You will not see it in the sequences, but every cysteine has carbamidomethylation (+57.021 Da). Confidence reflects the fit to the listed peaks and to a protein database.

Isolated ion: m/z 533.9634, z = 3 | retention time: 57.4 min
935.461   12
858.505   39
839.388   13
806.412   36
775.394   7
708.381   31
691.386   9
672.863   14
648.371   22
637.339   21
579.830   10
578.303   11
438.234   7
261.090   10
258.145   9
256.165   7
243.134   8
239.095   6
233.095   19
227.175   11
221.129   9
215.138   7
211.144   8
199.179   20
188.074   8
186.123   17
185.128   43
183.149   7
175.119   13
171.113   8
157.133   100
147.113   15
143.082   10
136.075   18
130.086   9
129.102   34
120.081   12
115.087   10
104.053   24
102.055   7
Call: AIAAN[+0.9840]DGKPLPLYQK
Probability correct: 0.99
Modifications: deamidation on N5 | Formula: C73H118N18O22 | Mass error: +1.0 ppm | Share of listed intensity explained: 64% | Backbone bonds with an ion: 8 of 14 | Protein match: Uncharacterized protein (AXG93_1615s1000, A0A176VUL2) | Protein's organism: Marchantia polymorpha | Measured neutral mass: 1598.868 Da | Order taken from the database: A1-I2, D6-K8, P9-L10, P11-L12, Y13-Q14
Labelled peaks:
935.461   12 = unassigned
858.505   39 = y7
839.388   13 = unassigned
806.412   36 = unassigned
775.394   7 = unassigned
708.381   31 = y13++
691.386   9 = unassigned
672.863   14 = y12++
648.371   22 = y5
637.339   21 = y11++
579.830   10 = y10++
578.303   11 = unassigned
438.234   7 = y3
261.090   10 = unassigned
258.145   9 = y2-NH3
256.165   7 = b3
243.134   8 = unassigned
239.095   6 = unassigned
233.095   19 = unassigned
227.175   11 = unassigned
221.129   9 = unassigned
215.138   7 = unassigned
211.144   8 = internal PL
199.179   20 = unassigned
188.074   8 = unassigned
186.123   17 = internal GK
185.128   43 = b2
183.149   7 = internal PL-CO
175.119   13 = unassigned
171.113   8 = unassigned
157.133   100 = a2
147.113   15 = y1
143.082   10 = internal AA
136.075   18 = Y immonium
130.086   9 = y1-NH3
129.102   34 = y1-H2O
120.081   12 = unassigned
115.087   10 = internal AA-CO
104.053   24 = unassigned
102.055   7 = unassigned

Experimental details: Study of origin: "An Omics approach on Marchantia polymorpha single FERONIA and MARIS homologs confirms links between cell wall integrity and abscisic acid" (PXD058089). Sample from Marchantia polymorpha. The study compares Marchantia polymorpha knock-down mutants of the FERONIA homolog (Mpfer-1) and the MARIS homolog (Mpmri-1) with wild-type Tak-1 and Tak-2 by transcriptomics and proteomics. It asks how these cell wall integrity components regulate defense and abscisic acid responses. Sample conditions: run type: fraction series; material: thallus with rhizoids; pooled conditions: Tak-1, Tak-2, Mpfer-1, Mpmri-1; extract: strong cation exchange fractionation; fraction: SCX fraction 6. The peptides come from proteins digested with trypsin. Which instrument and fragmentation? Q Exactive Plus and HCD.